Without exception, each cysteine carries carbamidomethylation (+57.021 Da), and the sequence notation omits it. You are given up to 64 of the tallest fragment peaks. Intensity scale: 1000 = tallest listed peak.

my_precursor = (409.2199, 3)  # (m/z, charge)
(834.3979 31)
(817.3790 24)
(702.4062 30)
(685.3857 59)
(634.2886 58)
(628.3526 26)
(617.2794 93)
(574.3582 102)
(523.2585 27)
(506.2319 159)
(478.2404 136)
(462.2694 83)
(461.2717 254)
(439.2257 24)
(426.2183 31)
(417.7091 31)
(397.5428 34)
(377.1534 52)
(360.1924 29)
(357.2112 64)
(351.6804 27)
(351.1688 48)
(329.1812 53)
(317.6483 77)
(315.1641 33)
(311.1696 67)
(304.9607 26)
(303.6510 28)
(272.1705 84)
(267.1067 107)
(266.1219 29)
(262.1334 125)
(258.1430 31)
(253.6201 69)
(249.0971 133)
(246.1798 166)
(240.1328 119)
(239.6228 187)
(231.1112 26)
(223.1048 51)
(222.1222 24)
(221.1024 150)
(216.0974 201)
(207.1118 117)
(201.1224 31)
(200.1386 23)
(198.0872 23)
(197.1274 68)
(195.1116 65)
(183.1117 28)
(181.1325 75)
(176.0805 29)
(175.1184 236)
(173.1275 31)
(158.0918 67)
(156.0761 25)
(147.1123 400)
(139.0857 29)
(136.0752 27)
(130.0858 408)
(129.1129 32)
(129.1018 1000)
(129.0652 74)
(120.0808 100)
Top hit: EKEHQLSQVK [99%]
Molecular formula: C52H88N16O18
Theoretical neutral mass: 1224.6463 Da
Precursor mass error: -6.8 ppm
Bonds covered: 6 of 9
Peak identities:
y1-H2O: 129.1018
y1-NH3: 130.0858
y1: 147.1123
b2-H2O: 240.1328
y2: 246.1798
b4-H2O^2: 253.6201
b2: 258.1430
int(QLS-H2O): 311.1696
int(SQV): 315.1641
b5-H2O^2: 317.6483
int(QLS): 329.1812
y3-NH3: 357.2112
b7-H2O^2: 417.7091
y4: 461.2717
b4-H2O: 506.2319
int(KEHQ): 523.2585
y5: 574.3582
b5-H2O: 634.2886
y6-NH3: 685.3857
y6: 702.4062
b7-H2O: 834.3979

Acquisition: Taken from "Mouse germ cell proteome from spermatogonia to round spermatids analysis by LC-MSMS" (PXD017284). The sample is from Mus musculus. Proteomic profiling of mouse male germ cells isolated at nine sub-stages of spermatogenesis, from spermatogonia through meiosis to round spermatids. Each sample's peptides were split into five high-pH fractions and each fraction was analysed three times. Sample conditions: material: male germ cells; fraction: fraction 1. Digestion of the proteins employed trypsin. Recorded with HCD fragmentation (instrument: Q Exactive HF).